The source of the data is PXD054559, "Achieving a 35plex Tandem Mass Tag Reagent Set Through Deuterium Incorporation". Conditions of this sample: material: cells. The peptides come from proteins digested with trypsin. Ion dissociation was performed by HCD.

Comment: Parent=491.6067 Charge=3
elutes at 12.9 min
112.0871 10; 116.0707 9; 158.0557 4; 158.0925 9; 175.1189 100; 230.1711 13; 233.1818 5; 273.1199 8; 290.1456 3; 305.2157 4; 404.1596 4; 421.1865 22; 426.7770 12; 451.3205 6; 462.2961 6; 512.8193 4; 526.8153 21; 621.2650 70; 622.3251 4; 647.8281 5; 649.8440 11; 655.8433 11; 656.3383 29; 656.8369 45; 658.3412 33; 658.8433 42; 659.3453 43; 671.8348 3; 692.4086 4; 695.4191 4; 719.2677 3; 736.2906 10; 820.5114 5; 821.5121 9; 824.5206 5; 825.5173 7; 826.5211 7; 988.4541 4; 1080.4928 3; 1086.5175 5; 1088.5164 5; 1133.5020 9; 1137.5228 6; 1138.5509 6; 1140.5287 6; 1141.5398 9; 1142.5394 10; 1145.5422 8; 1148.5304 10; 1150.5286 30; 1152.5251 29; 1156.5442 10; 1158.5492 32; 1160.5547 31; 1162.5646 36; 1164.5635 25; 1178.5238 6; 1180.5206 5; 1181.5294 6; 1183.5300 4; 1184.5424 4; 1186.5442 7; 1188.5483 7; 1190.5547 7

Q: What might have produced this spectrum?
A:
1. (tmtpro)-K(tmtpro)DAEMDR (high, 99%)

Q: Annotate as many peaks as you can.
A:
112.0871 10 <Imm-R-NH3>; 116.0707 9 <none>; 158.0557 4 <none>; 158.0925 9 <y1-NH3>; 175.1189 100 <y1>; 230.1711 13 <none>; 233.1818 5 <none>; 273.1199 8 <y2-NH3>; 290.1456 3 <y2>; 305.2157 4 <whole tag>; 404.1596 4 <y3-NH3>; 421.1865 22 <y3>; 426.7770 12 <b2^2>; 451.3205 6 <none>; 462.2961 6 <b3^2>; 512.8193 4 <none>; 526.8153 21 <b4^2>; 621.2650 70 <y5>; 622.3251 4 <none>; 647.8281 5 <none>; 649.8440 11 <b6^2>; 655.8433 11 <none>; 656.3383 29 <none>; 656.8369 45 <none>; 658.3412 33 <none>; 658.8433 42 <none>; 659.3453 43 <none>; 671.8348 3 <none>; 692.4086 4 <none>; 695.4191 4 <none>; 719.2677 3 <y6-NH3>; 736.2906 10 <y6>; 820.5114 5 <none>; 821.5121 9 <none>; 824.5206 5 <none>; 825.5173 7 <none>; 826.5211 7 <none>; 988.4541 4 <none>; 1080.4928 3 <none>; 1086.5175 5 <none>; 1088.5164 5 <none>; 1133.5020 9 <none>; 1137.5228 6 <none>; 1138.5509 6 <none>; 1140.5287 6 <none>; 1141.5398 9 <none>; 1142.5394 10 <none>; 1145.5422 8 <none>; 1148.5304 10 <none>; 1150.5286 30 <none>; 1152.5251 29 <none>; 1156.5442 10 <none>; 1158.5492 32 <none>; 1160.5547 31 <none>; 1162.5646 36 <none>; 1164.5635 25 <none>; 1178.5238 6 <none>; 1180.5206 5 <none>; 1181.5294 6 <none>; 1183.5300 4 <none>; 1184.5424 4 <none>; 1186.5442 7 <none>; 1188.5483 7 <none>; 1190.5547 7 <none>

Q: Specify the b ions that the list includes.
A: b2, b3, b4 and b6.

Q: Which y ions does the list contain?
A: y1, y2, y3, y5 and y6.

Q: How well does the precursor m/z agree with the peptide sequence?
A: By calculation the m/z is 491.6056, which means an error of +2.2 ppm.